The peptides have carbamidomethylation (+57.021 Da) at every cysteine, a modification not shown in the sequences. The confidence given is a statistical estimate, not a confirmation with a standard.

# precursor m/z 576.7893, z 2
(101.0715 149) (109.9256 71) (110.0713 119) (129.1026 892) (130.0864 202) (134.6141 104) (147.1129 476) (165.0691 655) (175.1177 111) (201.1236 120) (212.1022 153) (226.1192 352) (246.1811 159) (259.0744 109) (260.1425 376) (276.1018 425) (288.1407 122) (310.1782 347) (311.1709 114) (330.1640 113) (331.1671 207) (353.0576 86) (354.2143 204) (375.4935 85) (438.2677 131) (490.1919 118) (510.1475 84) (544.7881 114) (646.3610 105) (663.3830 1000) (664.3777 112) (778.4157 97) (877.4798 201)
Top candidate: M(ox)QVDPQKYK
Probability correct: 99%
Alternative assignments: n/a
Chemical formula: C50H81N13O16S | Share of listed intensity explained: 67% | Bonds covered: 6 of 8 | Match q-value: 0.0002 | Protein match: Solute carrier family 25 member 3 (SLC25A3, Q00325) | Residues: 93-101 | Measured neutral mass: 1151.564 Da | Stretches of unproven order: M1-Q2, P5-Q6
Peak assignments:
147.1129 → y1
310.1782 → y2
438.2677 → y3
663.3830 → y5
778.4157 → y6
877.4798 → y7
276.1018 → b2
490.1919 → b4
129.1026 → y1-H2O
130.0864 → y1-NH3
646.3610 → y5-NH3
212.1022 → b2-CH4SO
259.0744 → b2-NH3
311.1709 → b3-CH4SO
544.7881 → precursor-CH4SO 2+
226.1192 → internal-PQ
354.2143 → internal-PQK
101.0715 → Q immonium

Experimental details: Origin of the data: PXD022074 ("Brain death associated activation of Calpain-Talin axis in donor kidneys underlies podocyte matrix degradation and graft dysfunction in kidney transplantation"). The sample derives from Homo sapiens. Conditions of this sample: run type: fraction series; material: kidney cortex biopsy, pooled; fraction: gel slice 04. Proteolytic enzyme: trypsin. Instrument = Q Exactive HF.